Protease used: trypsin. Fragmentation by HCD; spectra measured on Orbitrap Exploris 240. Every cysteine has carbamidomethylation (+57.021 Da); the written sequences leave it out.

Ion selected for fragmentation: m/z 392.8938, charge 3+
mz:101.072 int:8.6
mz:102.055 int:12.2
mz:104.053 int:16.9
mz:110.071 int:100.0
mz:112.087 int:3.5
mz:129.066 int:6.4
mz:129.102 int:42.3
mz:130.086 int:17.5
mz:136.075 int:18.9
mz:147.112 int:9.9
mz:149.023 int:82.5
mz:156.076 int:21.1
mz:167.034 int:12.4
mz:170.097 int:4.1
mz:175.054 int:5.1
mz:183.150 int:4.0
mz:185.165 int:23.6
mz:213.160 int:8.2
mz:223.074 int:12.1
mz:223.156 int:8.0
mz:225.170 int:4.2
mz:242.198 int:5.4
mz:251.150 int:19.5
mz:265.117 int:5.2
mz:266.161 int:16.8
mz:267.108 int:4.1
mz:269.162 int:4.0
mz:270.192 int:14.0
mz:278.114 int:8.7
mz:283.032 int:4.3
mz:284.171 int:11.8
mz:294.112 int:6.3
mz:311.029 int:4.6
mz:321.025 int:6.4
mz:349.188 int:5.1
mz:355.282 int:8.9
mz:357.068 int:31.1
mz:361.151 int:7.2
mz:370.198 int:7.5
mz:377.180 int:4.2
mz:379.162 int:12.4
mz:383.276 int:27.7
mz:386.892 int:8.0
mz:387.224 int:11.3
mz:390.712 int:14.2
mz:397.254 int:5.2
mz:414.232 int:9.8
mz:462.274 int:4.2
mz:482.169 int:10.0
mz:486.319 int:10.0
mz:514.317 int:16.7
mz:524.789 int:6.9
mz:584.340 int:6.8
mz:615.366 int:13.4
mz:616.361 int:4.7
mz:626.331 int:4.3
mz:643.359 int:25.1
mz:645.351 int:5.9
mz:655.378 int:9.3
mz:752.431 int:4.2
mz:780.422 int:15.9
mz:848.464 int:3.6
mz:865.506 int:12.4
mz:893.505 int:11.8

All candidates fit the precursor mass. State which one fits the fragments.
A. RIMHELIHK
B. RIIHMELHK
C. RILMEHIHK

C: RILMEHIHK. Matched b and y ions per candidate: 7 for A, 8 for B and 10 for C.

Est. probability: 99%
Fragment matches:
147.112  y1
284.171  y2
397.254  y3
270.192  b2
383.276  b3
514.317  b4
643.359  b5
780.422  b6
390.712  b6²⁺
893.505  b7
129.102  y1-H2O
130.086  y1-NH3
266.161  y2-H2O
645.351  y5-H2O
626.331  b5-NH3
242.198  a2
355.282  a3
486.319  a4
615.366  a5
865.506  a7
386.892  precursor-H2O³⁺
102.055  imm. E
104.053  imm. M
110.071  imm. H
112.087  imm. R-NH3
387.224  precursor-H2O³⁺+i